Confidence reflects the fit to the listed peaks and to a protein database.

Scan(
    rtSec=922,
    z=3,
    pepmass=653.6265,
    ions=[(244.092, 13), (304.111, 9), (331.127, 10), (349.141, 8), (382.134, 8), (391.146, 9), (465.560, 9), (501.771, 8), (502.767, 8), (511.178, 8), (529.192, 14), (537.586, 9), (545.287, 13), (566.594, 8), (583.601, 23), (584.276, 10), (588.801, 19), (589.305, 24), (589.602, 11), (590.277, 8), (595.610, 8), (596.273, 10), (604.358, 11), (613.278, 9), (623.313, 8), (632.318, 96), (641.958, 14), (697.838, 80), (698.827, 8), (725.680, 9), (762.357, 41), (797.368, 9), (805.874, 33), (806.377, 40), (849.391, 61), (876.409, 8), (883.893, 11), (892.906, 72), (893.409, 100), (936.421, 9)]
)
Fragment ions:
| m/z | ion |
|---|---|
| 604.358 | y(5) |
| 501.771 | y(9) 2+ |
| 545.287 | y(10) 2+ |
| 588.801 | y(11) 2+ |
| 632.318 | y(12) 2+ |
| 697.838 | y(13) 2+ |
| 762.357 | y(14) 2+ |
| 805.874 | y(15) 2+ |
| 849.391 | y(16) 2+ |
| 566.594 | y(16) 3+ |
| 892.906 | y(17) 2+ |
| 595.610 | y(17) 3+ |
| 936.421 | y(18) 2+ |
| 623.313 | y(12)-H2O 2+ |
| 797.368 | y(15)-NH3 2+ |
| 244.092 | b(3)-H2O |
| 331.127 | b(4)-H2O |
| 391.146 | internal SSSE |
| 589.305 | y(11) 2+ isotope |
| 806.377 | y(15) 2+ isotope |
| 893.409 | y(17) 2+ isotope |
Candidates, best first:
#1 SSSSSEMSSSGGHFGLKMR [99%]
Modified residues: none | Formula: C78H127N25O30S2 | Calculated monoisotopic mass: 1957.8622 Da | Mass error: -2.3 ppm | Matched intensity: 78% | Bond coverage: 11 of 18 | Protein match: Seminal vesicle secretory protein 5 (Svs5, P30933) | Protein positions: 83-101 | Precursor neutral mass: 1957.858 Da | Residues whose order the peaks leave open: G11-F14, G15-R19

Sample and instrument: Material from Mus musculus was analysed. Sample conditions: material: muscle; extract: endogenous peptide extract. No enzymatic digestion preceded the measurement of these peptides. The mass spectrometer was timsTOF HT.